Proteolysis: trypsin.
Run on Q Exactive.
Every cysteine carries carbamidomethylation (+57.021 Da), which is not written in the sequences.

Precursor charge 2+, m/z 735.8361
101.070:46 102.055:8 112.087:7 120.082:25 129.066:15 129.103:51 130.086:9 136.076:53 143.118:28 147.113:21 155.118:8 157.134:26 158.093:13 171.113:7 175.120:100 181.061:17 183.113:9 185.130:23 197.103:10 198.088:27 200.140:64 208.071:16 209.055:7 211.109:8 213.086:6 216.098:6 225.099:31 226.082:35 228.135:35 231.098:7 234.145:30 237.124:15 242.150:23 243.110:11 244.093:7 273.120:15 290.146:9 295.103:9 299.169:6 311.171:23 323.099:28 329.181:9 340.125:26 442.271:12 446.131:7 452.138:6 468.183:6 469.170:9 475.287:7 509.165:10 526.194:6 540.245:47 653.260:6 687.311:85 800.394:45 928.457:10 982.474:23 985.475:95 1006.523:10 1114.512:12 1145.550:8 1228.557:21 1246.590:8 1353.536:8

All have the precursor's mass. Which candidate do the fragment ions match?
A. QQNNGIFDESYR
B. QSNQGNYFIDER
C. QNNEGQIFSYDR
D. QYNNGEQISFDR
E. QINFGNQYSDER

Answer: C, QNNEGQIFSYDR.

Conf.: 99%
Labelled peaks:
| m/z | ion |
|---|---|
| 175.120 | y1 |
| 290.146 | y2 |
| 540.245 | y4 |
| 687.311 | y5 |
| 800.394 | y6 |
| 928.457 | y7 |
| 985.475 | y8 |
| 1114.512 | y9 |
| 1228.557 | y10 |
| 243.110 | b2 |
| 158.093 | y1-NH3 |
| 273.120 | y2-NH3 |
| 225.099 | b2-H2O |
| 226.082 | b2-NH3 |
| 340.125 | b3-NH3 |
| 468.183 | b4-H2O |
| 469.170 | b4-NH3 |
| 526.194 | b5-NH3 |
| 653.260 | b6-H2O |
| 101.070 | a1 |
| 216.098 | int(NE-CO) |
| 242.150 | int(QI) |
| 244.093 | int(NE) |
| 299.169 | int(GQI) |
| 102.055 | imm E |
| 112.087 | imm R-NH3 |
| 120.082 | imm F |
| 136.076 | imm Y |